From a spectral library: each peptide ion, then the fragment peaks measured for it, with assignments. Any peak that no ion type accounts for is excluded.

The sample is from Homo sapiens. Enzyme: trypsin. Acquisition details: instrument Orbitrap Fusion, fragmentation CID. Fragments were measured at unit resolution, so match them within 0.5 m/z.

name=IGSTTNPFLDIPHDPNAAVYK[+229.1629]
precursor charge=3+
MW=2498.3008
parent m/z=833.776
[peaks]
> 376.25; 12 "y1+"
> 539.26; 33 "y2+"
> 622.42; 10 "y9++"
> 638.25; 13 "y3+"
> 670.98; 46 "y10++"
> 709.28; 8 "y4+"
> 727.66; 28 "y11++"
> 785.18; 18 "y12++"
> 841.54; 10 "y13++"
> 894.36; 47 "y6+"
> 915.16; 10 "y14++"
> 931.56; 13 "b18++ or b9+"
> 963.72; 100 "y15++"
> 991.62; 11 "y7+"
> 1020.66; 34 "y16++"
> 1046.53; 8 "b10+"
> 1071.16; 11 "y17++"
Match confidence: 0.99

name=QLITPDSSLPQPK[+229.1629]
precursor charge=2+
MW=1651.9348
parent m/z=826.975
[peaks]
> 355.12; 5 "b3+"
> 439.21; 7 "b4-NH3+"
> 473.25; 35 "y2+"
> 583.22; 4 "y3-H2O+"
> 599.29; 24 "y9++"
> 649.88; 14 "y10++"
> 698.39; 100 "y4+"
> 699.34; 9 "y4+ 13C"
> 706.32; 7 "y11++"
> 738.20; 11 "b7-NH3+"
> 811.42; 9 "y5+"
> 812.35; 5 "y5+ 13C"
> 817.93; 27 "precursor-H2O++"
> 898.43; 6 "y6+"
> 937.51; 11 "b9-H2O+"
> 955.43; 20 "b9+"
> 985.46; 8 "y7+"
> 1180.62; 13 "b11+ or y9-NH3+"
> 1197.55; 53 "y9+"
> 1198.52; 7 "y9+ 13C"
> 1298.65; 20 "y10+"
Match confidence: 0.99